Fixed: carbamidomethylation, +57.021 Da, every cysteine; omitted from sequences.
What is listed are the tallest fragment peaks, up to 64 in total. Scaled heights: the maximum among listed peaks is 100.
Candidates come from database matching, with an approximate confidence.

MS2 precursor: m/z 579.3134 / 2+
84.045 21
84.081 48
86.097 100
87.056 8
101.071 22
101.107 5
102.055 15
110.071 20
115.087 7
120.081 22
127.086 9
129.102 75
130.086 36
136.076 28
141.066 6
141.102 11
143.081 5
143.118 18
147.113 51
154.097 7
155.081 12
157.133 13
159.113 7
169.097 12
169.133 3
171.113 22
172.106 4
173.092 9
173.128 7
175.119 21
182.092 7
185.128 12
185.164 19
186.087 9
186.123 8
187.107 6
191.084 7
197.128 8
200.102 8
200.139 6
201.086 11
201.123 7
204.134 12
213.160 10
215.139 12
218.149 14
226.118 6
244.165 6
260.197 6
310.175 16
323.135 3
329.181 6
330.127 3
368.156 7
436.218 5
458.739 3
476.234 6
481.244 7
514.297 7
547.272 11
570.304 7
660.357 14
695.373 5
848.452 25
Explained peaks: y1 +K (147.113); y2 +A (218.149); y4 +EE (476.234); y5 +A (547.272); y6 +I (660.357); b2 +QA (200.102); y1-H2O (129.102); y1-NH3 (130.086); y2-H2O (200.139); y2-NH3 (201.123); y3-H2O (329.181); b2-H2O (182.092); b4-NH3 (368.156); b5-NH3 (481.244); a1 (101.071); a2 (172.106); prec-H2O^2 (570.304); int(AEE) (330.127); E-H2O immonium (84.045); K-NH3 immonium (84.081); L/I immonium (86.097); N immonium (87.056); K immonium (101.107); E immonium (102.055)
Assignment: QAANIIAEEAK (prob. 99%)
Mods: none | Precursor mass error: +3.0 ppm | Bond coverage: 6 of 10 | Species: Phaeocystis antarctica | Observed mass: 1156.612 Da | Residues the ladder does not order: Q1-A2, A3-I5

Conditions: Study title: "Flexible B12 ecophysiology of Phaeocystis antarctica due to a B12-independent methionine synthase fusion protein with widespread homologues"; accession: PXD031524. This one is from Phaeocystis antarctica. The digest was prepared with trypsin. Measurements were performed with Q Exactive as the instrument.